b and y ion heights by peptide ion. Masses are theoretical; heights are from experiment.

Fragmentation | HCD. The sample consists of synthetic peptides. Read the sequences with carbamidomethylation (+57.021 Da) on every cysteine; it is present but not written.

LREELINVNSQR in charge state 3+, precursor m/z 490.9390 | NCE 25
175.119 4 y1
252.630 1 y4^2+
264.642 2 b4^2+
302.164 5 y5^2+
303.178 3 y2
321.184 6 b5^2+
359.186 6 y6^2+
377.727 5 b6^2+
390.210 27 y3
415.728 1 y7^2+
434.748 9 b7^2+
484.282 6 b8^2+
504.252 84 y4
528.278 21 b4
603.321 33 y5
641.362 100 b5
717.364 57 y6
754.446 37 b6
830.448 3 y7
868.489 42 b7
967.557 4 b8

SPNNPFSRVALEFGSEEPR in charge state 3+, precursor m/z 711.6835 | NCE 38
175.119 16 y1
185.092 17 b2
272.172 100 y2
299.135 6 b3
401.214 12 y3
413.178 11 b4
450.720 5 b8^2+
530.257 5 y4
617.289 12 y5
657.299 1 b6
674.310 43 y6
695.360 5 y12^2+
738.876 7 y13^2+
812.410 13 y14^2+
821.379 51 y7
860.936 72 y15^2+
917.958 20 y16^2+
950.421 21 y8
974.979 24 y17^2+
1023.506 2 y18^2+
1063.505 10 y9
1070.538 6 b10
1134.543 9 y10
1233.611 7 y11
1312.664 3 b12
1459.733 1 b13

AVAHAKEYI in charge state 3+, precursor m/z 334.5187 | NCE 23
132.102 20 y1
171.113 16 b2
190.108 2 b4^2+
295.165 7 y2
379.209 4 b4
380.703 69 y6^2+
416.222 100 y7^2+
435.727 4 b8^2+
450.246 1 b5
465.756 61 y8^2+
552.303 6 y4
578.341 2 b6
623.340 29 y5
707.383 2 b7
760.399 12 y6
831.436 2 y7

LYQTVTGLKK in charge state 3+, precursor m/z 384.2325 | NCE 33
147.113 40 y1
223.160 3 y4^2+
273.684 10 y5^2+
275.208 64 y2
277.155 17 b2
323.218 3 y6^2+
373.742 2 y7^2+
388.292 14 y3
405.213 11 b3
445.313 59 y4
506.261 8 b4
519.303 1 y9^2+
546.361 100 y5
645.429 27 y6
746.477 48 y7
874.536 5 y8

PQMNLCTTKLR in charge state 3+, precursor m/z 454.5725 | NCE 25
175.119 7 y1
226.119 30 b2
259.176 3 y4^2+
288.203 7 y2
309.700 4 y5^2+
357.159 4 b3
389.716 8 y6^2+
416.298 9 y3
446.258 10 y7^2+
471.202 17 b4
503.279 18 y8^2+
517.346 17 y4
568.799 100 y9^2+
584.286 12 b5
618.393 32 y5
632.829 49 y10^2+
744.317 2 b6
778.424 14 y6
891.508 4 y7
1005.551 4 y8

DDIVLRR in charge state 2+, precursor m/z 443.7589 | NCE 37
175.119 59 y1
231.061 18 b2
272.190 9 y4^2+
328.732 100 y5^2+
331.220 2 y2
344.145 16 b3
386.245 35 y6^2+
443.214 3 b4
444.304 3 y3
543.373 10 y4
656.457 1 y5
712.399 3 b6